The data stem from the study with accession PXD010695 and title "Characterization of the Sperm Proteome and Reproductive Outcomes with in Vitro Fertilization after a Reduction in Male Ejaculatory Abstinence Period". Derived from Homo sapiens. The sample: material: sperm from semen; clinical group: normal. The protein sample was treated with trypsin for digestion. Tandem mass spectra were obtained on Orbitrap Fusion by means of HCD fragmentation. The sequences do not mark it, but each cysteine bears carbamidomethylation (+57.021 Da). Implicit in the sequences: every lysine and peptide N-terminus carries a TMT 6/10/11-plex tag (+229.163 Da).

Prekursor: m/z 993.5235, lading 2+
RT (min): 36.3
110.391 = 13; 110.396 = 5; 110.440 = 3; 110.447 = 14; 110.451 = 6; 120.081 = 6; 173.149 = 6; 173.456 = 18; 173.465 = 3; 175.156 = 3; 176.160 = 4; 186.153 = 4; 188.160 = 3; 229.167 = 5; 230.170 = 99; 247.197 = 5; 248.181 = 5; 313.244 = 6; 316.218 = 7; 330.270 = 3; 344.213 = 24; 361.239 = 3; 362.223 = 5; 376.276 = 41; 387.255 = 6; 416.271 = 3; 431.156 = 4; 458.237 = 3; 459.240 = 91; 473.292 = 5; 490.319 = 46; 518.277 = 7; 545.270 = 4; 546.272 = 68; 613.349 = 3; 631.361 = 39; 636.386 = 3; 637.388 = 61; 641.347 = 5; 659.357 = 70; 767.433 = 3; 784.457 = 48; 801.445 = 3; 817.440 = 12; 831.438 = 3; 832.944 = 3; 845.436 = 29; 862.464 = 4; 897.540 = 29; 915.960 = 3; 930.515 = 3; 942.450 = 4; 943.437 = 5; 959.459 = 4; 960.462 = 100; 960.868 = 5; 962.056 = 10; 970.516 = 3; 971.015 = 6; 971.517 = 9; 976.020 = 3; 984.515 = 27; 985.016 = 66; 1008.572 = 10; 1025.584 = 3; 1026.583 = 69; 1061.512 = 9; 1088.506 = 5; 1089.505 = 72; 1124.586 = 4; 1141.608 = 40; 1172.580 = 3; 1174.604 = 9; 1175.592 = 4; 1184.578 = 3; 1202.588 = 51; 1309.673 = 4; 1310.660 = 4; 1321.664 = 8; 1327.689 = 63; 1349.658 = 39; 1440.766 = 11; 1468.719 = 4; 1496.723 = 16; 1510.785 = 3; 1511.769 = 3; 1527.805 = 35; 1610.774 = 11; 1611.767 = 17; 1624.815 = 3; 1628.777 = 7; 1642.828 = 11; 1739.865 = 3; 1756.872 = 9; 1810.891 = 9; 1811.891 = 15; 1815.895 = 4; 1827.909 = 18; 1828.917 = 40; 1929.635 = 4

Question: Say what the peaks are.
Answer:
120.081 → imm. F
230.170 → whole tag
316.218 → a1
344.213 → b1
376.276 → y1
431.156 → internal-WDE
459.240 → b2
473.292 → y2-NH3
490.319 → y2
518.277 → a3
546.272 → b3
631.361 → a4
637.388 → y3
641.347 → b4-H2O
659.357 → b4
767.433 → y4-NH3
784.457 → y4
817.440 → a5
845.436 → b5
897.540 → y5
942.450 → b6-H2O
943.437 → b6-NH3
960.462 → b6
984.515 → p-H2O^2+
985.016 → p-NH3^2+
1008.572 → y6-H2O
1026.583 → y6
1061.512 → a7
1089.505 → b7
1124.586 → y7-NH3
1141.608 → y7
1184.578 → b8-H2O
1202.588 → b8
1309.673 → y8-H2O
1310.660 → y8-NH3
1321.664 → a9
1327.689 → y8
1349.658 → b9
1440.766 → y9
1496.723 → b10
1510.785 → y10-NH3
1527.805 → y10
1610.774 → b11
1611.767 → b11 isotope
1624.815 → y11-H2O
1642.828 → y11

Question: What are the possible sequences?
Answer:
- NDSIWDELFFNK (confidence 99%)